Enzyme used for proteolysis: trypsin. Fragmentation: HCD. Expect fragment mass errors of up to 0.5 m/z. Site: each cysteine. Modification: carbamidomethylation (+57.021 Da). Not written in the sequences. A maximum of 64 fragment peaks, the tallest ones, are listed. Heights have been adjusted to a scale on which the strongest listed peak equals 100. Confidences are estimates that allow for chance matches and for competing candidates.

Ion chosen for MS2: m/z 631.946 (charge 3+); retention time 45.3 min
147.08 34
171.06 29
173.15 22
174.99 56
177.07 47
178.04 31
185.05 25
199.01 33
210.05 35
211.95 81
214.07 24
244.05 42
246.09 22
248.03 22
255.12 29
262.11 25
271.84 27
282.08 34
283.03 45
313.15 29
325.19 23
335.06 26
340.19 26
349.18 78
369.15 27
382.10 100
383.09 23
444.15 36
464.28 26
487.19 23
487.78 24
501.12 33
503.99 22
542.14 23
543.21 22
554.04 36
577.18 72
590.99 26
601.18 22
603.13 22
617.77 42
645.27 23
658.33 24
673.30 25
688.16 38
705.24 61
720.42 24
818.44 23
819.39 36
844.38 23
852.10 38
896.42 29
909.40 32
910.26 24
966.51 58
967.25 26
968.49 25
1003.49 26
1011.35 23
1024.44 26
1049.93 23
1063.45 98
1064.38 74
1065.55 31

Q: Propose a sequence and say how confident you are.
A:
#1 PGGAVCECPGGFQLDSSR (0.99)

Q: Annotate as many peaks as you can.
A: 174.99 (y1), 211.95 (b3), 262.11 (y2), 283.03 (b4), 349.18 (y3), 382.10 (b5), 383.09 (b5 M+1), 542.14 (b6), 577.18 (y5), 603.13 (y11-H2O++), 705.24 (y6), 909.40 (y8), 966.51 (y9), 967.25 (b10-H2O), 1063.45 (y10), 1064.38 (y10 M+1)

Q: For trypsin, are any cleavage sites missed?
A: Missed cleavages: none.

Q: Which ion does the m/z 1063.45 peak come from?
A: It is y10 at m/z 1063.45: the last 10 residues (PGGFQLDSSR), charge 1+.

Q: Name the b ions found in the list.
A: b3, b4, b5 and b6.